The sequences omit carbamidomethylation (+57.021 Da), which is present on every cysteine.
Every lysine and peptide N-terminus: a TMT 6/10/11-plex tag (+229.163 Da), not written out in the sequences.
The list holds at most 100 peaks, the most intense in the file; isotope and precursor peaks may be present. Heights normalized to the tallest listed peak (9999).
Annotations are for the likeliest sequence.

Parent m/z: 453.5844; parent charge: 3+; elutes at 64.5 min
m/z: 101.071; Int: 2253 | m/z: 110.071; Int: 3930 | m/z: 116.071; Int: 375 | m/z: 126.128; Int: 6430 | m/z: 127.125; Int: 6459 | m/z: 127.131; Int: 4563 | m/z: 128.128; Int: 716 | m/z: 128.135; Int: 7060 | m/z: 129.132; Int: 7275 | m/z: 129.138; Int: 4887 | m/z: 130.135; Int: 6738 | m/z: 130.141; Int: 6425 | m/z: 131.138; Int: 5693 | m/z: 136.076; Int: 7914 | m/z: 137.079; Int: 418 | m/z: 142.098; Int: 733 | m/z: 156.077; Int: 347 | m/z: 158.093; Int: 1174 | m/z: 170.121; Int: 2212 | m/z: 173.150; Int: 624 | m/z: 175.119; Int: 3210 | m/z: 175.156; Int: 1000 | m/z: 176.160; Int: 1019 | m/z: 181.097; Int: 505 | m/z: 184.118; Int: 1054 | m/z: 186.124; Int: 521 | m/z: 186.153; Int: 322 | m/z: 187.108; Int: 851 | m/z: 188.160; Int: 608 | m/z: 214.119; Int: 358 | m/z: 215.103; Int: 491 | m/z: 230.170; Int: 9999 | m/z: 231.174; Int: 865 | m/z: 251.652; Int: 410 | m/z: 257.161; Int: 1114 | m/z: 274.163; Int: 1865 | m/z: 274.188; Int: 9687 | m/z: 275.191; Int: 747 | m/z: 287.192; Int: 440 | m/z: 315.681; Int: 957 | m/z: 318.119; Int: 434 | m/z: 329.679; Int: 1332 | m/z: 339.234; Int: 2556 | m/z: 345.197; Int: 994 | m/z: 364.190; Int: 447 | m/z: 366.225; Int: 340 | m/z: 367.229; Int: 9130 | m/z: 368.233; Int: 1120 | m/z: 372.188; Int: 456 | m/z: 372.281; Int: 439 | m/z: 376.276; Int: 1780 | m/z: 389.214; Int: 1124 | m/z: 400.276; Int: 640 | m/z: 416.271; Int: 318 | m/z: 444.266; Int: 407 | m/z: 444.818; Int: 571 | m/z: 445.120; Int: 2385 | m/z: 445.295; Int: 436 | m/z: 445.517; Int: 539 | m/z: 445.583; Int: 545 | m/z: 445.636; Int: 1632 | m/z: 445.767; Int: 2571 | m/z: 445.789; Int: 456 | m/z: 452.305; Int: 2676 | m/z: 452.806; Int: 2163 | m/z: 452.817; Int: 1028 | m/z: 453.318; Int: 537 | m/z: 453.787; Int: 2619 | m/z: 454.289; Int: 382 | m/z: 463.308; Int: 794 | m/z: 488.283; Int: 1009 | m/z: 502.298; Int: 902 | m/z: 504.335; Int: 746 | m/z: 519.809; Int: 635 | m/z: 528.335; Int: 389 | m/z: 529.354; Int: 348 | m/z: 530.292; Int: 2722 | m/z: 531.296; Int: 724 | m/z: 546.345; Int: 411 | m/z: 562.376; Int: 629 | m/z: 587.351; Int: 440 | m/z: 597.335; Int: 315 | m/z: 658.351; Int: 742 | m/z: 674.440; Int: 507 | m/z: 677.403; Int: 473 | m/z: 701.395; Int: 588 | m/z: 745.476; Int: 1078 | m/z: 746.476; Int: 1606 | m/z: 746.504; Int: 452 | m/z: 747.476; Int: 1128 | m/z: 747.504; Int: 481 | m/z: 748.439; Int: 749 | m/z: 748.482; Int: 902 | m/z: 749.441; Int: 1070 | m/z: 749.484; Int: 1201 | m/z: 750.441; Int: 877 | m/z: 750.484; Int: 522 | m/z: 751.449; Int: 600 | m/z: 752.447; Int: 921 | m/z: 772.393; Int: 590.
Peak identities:
  175.12 y1
  274.19 y2
  389.21 y3
  488.28 y4
  587.35 y5
  701.40 y6
  367.23 b1
  184.12 b1 2+
  530.29 b2
  658.35 b3
  329.68 b3 2+
  772.39 b4
  158.09 y1-NH3
  257.16 y2-NH3
  372.19 y3-NH3
  339.23 a1
  502.30 a2
  186.12 NV-CO internal
  187.11 VD-CO internal
  214.12 NV internal
  215.10 VD internal
  101.07 imm. Q
  110.07 imm. H
  136.08 imm. Y
  230.17 whole tag
  126.13 tag reporter
  127.13 tag reporter
  127.13 tag reporter
  128.13 tag reporter
  128.14 tag reporter
  129.13 tag reporter
  129.14 tag reporter
  130.14 tag reporter
  130.14 tag reporter
  131.14 tag reporter
  137.08 imm. Y isotope
  231.17 whole tag isotope
  275.19 y2 isotope
  368.23 b1 isotope
  531.30 b2 isotope
Leading candidate: HYQNVVDVR (0.99)
PTMs: only the fixed ones | Bonds covered: 8 of 8 | Protein's organism: Homo sapiens | Specificity: one end was not made by the enzyme | Residues the ladder does not order: none

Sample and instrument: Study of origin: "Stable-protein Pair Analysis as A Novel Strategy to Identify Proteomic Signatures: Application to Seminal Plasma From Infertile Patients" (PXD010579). The biological material was derived from Homo sapiens. Enzyme: trypsin. Measured on LTQ Orbitrap Velos (HCD).